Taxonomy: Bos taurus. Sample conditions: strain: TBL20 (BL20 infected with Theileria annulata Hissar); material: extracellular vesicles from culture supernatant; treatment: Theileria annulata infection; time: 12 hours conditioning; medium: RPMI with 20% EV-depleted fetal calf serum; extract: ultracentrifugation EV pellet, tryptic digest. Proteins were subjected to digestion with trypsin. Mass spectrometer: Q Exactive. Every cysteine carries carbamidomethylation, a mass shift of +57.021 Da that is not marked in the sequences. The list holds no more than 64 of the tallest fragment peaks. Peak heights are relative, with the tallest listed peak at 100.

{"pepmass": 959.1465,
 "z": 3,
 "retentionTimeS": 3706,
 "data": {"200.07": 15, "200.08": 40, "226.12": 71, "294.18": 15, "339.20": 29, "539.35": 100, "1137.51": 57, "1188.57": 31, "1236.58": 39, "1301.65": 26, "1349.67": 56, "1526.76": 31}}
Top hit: VNGEVAHVDTDVLPQIICCSEPPVVK
Probability: 0.60
Also possible: none
Precursor neutral mass: 2874.418 Da
Explained peaks:
- 226.12: int. PQ
- 294.18: int. PPV
- 339.20: int. LPQ
- 539.35: y(5)
- 1137.51: b(11)
- 1188.57: y(10)
- 1236.58: b(12)
- 1301.65: y(11)
- 1349.67: b(13)
- 1526.76: y(13)